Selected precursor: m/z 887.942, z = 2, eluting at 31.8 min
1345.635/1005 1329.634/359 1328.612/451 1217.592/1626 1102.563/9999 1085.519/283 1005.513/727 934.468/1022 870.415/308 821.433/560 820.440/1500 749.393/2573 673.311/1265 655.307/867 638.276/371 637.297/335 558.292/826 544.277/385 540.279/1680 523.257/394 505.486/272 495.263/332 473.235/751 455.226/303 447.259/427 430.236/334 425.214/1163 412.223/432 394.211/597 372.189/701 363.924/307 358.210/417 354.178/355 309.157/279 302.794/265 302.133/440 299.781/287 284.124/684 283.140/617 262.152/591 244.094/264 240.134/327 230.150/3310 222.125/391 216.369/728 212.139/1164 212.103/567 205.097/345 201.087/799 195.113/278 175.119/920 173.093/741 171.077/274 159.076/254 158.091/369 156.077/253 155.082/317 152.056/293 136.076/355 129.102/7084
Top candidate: EATKQDPANAPNIYSR - very strong
PTMs: none; Chemical formula: C75H119N23O27; Theoretical neutral mass: 1773.8646 Da; Share of listed intensity explained: 70%; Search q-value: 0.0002; Precursor neutral mass: 1773.869 Da
Annotation: y10+ = 1102.563, TK internal = 230.150, y6+ = 749.393, b5-H2O+ = 540.279, y11+ = 1217.592, y7+ = 820.440, b6+ = 673.311, TK-H2O internal = 212.139, y3+ = 425.214, y8+ = 934.468, y12+ = 1345.635, y1+ = 175.119, b6-H2O+ = 655.307, b5+ = 558.292, b2+ = 201.087, TKQD internal = 473.235, a2+ = 173.093, y9+ = 1005.513, KQD internal = 372.189, b3-H2O+ = 284.124, PAN internal = 283.140, y2+ = 262.152, PN internal = 212.103, y12-NH3+ = 1328.612, b3+ = 302.133, b4-H2O+ = 412.223, TKQ internal = 358.210, y1-NH3+ = 158.091, imm(Y) = 136.076, PANA internal = 354.178, b4+ = 430.236, y10-NH3+ = 1085.519, QD internal = 244.094

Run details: Experimental condition: material: conidial surface peptides (trypsin shaving); medium: potato dextrose agar. Peptides were produced with trypsin as the protease. Measured on Q Exactive HF.